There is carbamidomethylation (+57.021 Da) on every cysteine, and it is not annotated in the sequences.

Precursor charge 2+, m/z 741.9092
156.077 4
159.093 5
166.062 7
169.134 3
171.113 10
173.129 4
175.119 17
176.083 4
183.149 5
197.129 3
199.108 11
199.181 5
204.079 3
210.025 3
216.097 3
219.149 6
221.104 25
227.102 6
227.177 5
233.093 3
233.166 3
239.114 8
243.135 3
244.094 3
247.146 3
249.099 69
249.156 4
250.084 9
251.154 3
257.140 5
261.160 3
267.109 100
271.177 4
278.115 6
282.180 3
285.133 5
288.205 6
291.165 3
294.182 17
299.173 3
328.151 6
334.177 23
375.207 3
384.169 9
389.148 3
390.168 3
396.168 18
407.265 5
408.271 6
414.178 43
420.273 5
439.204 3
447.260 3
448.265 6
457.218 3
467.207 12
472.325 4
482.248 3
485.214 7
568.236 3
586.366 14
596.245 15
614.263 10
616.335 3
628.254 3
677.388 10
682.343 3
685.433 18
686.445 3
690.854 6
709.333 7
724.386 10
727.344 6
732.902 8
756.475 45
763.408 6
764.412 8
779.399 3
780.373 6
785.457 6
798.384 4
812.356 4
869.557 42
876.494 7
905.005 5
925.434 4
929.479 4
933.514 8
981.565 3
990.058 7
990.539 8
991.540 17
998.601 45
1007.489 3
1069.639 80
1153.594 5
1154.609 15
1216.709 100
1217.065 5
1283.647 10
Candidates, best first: {"EHFAELAVNAILR": "very strong, 99%"}
Modifications: none
Calculated monoisotopic mass: 1481.7991 Da
Precursor mass error: +3.2 ppm
Matched intensity: 66%
Bonds covered: 11 of 12
Observed mass: 1481.804 Da
Residues whose order the peaks leave open: A10-I11
Assignments: b2 (267.109) | y11 (1216.709) | y10 (1069.639) | b2-H2O (249.099) | y7 (756.475) | y9 (998.601) | b3 (414.178) | y8 (869.557) | b3-H2O (396.168) | y6 (685.433) | y1 (175.119) | b5-H2O (596.245) | y5 (586.366) | b4-H2O (467.207) | b5 (614.263) | int. AV (171.113) | y12++ (677.388) | a2 (239.114) | parent-H2O++ (732.902) | b4 (485.214) | b6-H2O (709.333) | y2 (288.205) | b6 (727.344) | b7-H2O (780.373) | int. HF-CO (257.140) | int. HF (285.133) | int. IL-CO (199.181) | int. IL (227.177) | y4 (472.325) | y2-NH3 (271.177) | b7 (798.384) | int. EL (243.135) | a4 (457.218) | int. NAI (299.173) | y9-NH3 (981.565)

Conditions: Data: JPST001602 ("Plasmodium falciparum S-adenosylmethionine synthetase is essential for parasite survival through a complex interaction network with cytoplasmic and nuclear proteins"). Recorded for this sample: organism: Plasmodium falciparum; strain: NF54; extract: streptavidin pull-down of biotinylated proteins; method: nanoLC-MS/MS Orbitrap Exploris 480 DDA positive mode. enzyme=trypsin. Fragmentation mode: HCD.